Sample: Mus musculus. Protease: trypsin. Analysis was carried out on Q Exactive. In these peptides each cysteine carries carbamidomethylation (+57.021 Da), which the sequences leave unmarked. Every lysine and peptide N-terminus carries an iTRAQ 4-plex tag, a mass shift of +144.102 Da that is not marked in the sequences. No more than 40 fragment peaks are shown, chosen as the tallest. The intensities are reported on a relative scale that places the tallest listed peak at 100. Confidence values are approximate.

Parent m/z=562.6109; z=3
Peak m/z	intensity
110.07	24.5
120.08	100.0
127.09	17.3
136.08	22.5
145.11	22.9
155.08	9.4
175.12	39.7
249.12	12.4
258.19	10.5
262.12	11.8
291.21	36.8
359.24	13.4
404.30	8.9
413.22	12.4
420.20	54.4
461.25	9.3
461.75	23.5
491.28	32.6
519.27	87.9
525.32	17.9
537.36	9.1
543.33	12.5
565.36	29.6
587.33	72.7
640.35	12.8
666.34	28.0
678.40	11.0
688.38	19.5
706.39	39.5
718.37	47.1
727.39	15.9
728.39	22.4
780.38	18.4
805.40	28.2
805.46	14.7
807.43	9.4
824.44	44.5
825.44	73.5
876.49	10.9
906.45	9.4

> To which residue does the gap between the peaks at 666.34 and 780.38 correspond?
The gap amounts to 114.04; the matching residue is asparagine (N) at residue mass 114.04.

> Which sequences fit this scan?
1. SMGVFNTSMGNLQR	high, 99%

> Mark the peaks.
175.12 = y1 +R, 587.33 = y5, 718.37 = y6 +M, 805.40 = y7 +S, 906.45 = y8 +T, 420.20 = b3 +SMG, 519.27 = b4 +V, 666.34 = b5 +F, 780.38 = b6 +N, 491.28 = a4, 262.12 = internal-FN, 120.08 = imm F, 145.11 = whole tag